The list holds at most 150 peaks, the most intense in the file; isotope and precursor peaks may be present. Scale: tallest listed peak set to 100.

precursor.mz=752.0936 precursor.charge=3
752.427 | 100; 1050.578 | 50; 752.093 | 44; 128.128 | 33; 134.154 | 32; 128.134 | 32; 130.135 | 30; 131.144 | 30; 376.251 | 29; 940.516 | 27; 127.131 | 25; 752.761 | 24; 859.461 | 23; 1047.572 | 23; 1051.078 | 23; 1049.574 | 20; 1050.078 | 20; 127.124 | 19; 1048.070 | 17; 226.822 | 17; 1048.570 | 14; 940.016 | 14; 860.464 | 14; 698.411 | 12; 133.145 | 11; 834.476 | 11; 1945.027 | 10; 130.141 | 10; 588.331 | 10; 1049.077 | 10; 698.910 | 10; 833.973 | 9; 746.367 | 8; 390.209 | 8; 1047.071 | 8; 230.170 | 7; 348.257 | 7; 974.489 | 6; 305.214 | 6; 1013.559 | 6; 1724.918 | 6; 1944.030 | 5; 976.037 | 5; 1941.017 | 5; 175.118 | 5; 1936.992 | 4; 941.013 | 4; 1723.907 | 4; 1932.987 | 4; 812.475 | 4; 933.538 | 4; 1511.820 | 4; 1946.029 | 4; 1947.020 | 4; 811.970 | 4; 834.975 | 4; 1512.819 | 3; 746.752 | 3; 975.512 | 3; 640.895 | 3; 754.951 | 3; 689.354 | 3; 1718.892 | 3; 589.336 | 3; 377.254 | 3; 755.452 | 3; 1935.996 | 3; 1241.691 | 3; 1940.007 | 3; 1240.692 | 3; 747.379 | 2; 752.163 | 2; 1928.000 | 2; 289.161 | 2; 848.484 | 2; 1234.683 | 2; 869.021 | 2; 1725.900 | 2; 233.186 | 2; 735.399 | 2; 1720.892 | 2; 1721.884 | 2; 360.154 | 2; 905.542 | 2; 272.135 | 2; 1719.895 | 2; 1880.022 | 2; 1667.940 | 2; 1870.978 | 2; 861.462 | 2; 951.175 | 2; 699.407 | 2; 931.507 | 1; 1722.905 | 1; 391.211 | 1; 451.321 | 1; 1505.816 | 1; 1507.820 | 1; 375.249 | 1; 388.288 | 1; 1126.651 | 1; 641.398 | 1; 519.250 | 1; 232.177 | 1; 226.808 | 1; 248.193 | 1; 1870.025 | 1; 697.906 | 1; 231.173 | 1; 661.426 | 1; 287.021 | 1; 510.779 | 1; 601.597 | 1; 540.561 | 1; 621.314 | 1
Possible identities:
1) [TMTpro]-APDFLK[TMTpro]DIGGLETNR (99%)
Molecular formula: C88[13C]14H166N22[15N]4O30
Theoretical neutral mass: 2253.2614 Da
Bonds covered: 13 of 14
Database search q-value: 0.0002
Neutral mass: 2253.259 Da
Residues whose order the peaks leave open: P2-D3
Annotation: 175.118 y1+ | 289.161 y2+ | 390.209 y3+ | 519.250 y4+ | 689.354 y6+ | 859.461 y8+ | 974.489 y9+ | 833.973 y12++ | 940.016 y14++ | 376.251 b1+ | 588.331 b3+ | 735.399 b4+ | 848.484 b5+ | 640.895 b6++ | 698.411 b7++ | 754.951 b8++ | 811.970 b10++ | 272.135 y2-NH3+ | 931.507 y14-NH3++ | 348.257 a1+ | 752.093 parent+++ | 360.154 internal PDF | 905.542 internal PDFLK[TMTpro] | 305.214 tag ion | 127.124 reporter ion | 127.131 reporter ion | 128.128 reporter ion | 128.134 reporter ion | 130.135 reporter ion | 130.141 reporter ion | 131.144 reporter ion | 133.145 reporter ion | 134.154 reporter ion | 377.254 b1+ iso1 | 391.211 y3+ iso1 | 589.336 b3+ iso1 | 641.398 b6++ iso1 | 698.910 b7++ iso1 | 699.407 b7++ iso2 | 752.427 parent+++ iso1 | 752.761 parent+++ iso2 | 755.452 b8++ iso1 | 812.475 b10++ iso1 | 834.476 y12++ iso1 | 834.975 y12++ iso2 | 860.464 y8+ iso1 | 861.462 y8+ iso2 | 940.516 y14++ iso1 | 941.013 y14++ iso2

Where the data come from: The proteins underwent trypsin digestion. The experiment used Orbitrap Fusion Lumos as its mass spectrometer.